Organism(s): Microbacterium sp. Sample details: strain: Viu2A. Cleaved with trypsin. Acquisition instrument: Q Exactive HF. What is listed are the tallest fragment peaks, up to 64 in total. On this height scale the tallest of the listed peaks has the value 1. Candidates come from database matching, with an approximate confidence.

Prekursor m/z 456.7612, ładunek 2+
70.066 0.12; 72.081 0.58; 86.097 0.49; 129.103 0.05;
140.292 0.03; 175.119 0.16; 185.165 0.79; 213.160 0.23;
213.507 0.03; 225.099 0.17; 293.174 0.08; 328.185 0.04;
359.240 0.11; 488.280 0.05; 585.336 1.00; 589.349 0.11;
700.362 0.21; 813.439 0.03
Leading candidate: VLDPELAR
How sure: almost certain, 99%
Competing matches: -
Calculated mass: 911.5076 Da
Error: +0.2 ppm
Share of listed intensity explained: 91%
Bonds covered: 6 of 7
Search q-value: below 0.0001
Measured neutral mass: 911.508 Da
Ions assigned:
ion	m/z
immonium P	70.066
immonium V	72.081
immonium L/I	86.097
y1	175.119
a2	185.165
b2	213.160
y5++	293.174
b3	328.185
y3	359.240
y4	488.280
y5	585.336
y6	700.362
y7	813.439